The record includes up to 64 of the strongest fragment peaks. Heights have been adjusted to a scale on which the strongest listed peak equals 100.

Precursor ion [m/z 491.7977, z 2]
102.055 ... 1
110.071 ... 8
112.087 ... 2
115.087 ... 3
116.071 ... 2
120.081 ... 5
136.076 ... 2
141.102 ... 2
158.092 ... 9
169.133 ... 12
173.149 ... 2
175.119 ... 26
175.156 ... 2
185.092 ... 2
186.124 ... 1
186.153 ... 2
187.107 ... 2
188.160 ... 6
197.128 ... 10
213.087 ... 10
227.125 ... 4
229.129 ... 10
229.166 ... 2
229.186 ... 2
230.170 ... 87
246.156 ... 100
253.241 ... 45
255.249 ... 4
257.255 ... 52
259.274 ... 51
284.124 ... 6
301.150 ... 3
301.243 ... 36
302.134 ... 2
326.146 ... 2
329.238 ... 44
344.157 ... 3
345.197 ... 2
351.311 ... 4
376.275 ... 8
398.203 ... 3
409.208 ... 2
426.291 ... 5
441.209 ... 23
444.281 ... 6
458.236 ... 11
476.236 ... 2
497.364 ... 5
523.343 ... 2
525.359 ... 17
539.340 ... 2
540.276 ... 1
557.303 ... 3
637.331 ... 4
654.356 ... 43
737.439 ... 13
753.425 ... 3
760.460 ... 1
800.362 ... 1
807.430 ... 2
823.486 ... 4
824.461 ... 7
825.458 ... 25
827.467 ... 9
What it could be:
1. (tmt)-VPVPDAR - very high
Chemical formula: C41[13C]4H76N11[15N]O12
Matched intensity: 63%
Bond coverage: 5 of 6
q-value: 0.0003
Protein match: Obg-like ATPase 1 (MGAL_10B076908, A0A8B6FBK7)
Position in protein: 30-36
Taxon: Mytilus galloprovincialis
Order taken from the database: P4-D5
Peaks accounted for: 112.09: imm R-NH3 | 158.09: y1-NH3 | 169.13: int(PV-CO) | 175.12: y1 | 185.09: int(PD-CO) | 197.13: int(PV) | 213.09: int(PD) | 229.13: y2-NH3 | 230.17: tag ion | 246.16: y2 | 284.12: int(PDA) | 301.24: a1 | 329.24: b1 | 344.16: y3-NH3 | 409.21: int(PVPD) | 426.29: b2 | 441.21: y4-NH3 | 458.24: y4 | 497.36: a3 | 525.36: b3 | 540.28: y5-NH3 | 557.30: y5 | 637.33: y6-NH3 | 654.36: y6 | 737.44: b5

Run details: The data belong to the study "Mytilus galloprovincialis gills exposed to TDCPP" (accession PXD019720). Organism(s): Mytilus galloprovincialis. Sample conditions: run type: fraction series; material: gills; mixed conditions: control, solvent control (acetone) and TDCPP 10 µg/L at 7 and 28 days; extract: high pH reversed-phase peptide fraction; fraction: fraction 4. Digested with trypsin. Acquired on LTQ Orbitrap Elite.